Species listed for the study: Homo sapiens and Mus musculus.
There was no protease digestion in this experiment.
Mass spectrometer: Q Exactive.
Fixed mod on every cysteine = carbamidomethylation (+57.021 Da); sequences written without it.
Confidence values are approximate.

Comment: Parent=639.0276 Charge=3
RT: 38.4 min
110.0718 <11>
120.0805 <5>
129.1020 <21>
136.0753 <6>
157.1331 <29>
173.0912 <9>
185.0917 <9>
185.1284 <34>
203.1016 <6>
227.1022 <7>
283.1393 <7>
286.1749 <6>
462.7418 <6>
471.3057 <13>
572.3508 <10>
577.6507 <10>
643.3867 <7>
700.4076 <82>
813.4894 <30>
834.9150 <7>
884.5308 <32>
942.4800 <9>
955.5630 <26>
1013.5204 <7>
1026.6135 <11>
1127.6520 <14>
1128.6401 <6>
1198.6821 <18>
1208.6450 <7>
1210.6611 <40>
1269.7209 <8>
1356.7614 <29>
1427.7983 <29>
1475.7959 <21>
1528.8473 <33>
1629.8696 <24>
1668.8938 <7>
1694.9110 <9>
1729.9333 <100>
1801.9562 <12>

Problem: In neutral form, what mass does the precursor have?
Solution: 1914.061 Da; that is (m/z − 1.00728) times 3.

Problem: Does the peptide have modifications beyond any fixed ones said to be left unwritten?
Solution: Nope.

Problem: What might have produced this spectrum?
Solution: IATTTASAATAAAIGATPRAK
Reliability: 0.99
Also possible: none close

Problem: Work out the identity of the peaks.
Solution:
129.1020	y1-H2O
157.1331	a2
173.0912	internal AT
185.0917	internal TT-H2O
185.1284	b2
203.1016	internal TT
286.1749	b3
471.3057	y4
572.3508	y5
577.6507	y19+++
643.3867	y6
700.4076	y7
813.4894	y8
884.5308	y9
942.4800	b11-H2O
955.5630	y10
1013.5204	b12-H2O
1026.6135	y11
1127.6520	y12
1198.6821	y13
1269.7209	y14
1356.7614	y15
1427.7983	y16
1528.8473	y17
1629.8696	y18
1801.9562	y20